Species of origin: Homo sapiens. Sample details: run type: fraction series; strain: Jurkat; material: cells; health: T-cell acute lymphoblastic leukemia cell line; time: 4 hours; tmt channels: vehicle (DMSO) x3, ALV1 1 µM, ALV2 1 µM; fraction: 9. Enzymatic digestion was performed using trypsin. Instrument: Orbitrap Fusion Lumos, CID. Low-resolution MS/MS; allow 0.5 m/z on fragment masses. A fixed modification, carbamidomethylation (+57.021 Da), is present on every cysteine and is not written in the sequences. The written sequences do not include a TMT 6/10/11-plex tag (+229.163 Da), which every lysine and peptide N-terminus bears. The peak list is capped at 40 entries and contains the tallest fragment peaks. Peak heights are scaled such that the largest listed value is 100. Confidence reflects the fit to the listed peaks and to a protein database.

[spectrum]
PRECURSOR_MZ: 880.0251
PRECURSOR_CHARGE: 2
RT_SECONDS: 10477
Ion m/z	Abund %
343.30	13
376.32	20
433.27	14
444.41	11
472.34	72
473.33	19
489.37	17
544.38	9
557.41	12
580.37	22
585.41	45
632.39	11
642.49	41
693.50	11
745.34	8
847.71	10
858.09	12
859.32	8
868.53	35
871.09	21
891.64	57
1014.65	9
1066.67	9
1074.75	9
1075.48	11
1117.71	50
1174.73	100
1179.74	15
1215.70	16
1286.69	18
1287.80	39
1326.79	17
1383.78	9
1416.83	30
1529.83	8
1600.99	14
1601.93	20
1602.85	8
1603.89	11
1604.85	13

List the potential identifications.
IEIGPEPTLFGK
P(correct): 99%
Could also be: none

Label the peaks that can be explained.
b1 (343.30), y1 (376.32), y2 (433.27), a2 (444.41), b2 (472.34), b2 M+1 (473.33), a3 (557.41), y3 (580.37), b3 (585.41), b4 (642.49), y4 (693.50), b6 (868.53), precursor-H2O 2+ (871.09), y6 (891.64), b8 (1066.67), y8 (1117.71), y9 (1174.73), b9 (1179.74), y10 (1287.80), b10 (1326.79), b11 (1383.78), y11 (1416.83)

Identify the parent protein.
Phosphatidylinositide phosphatase SAC2 (INPP5F, Q9Y2H2), residues 675 to 686.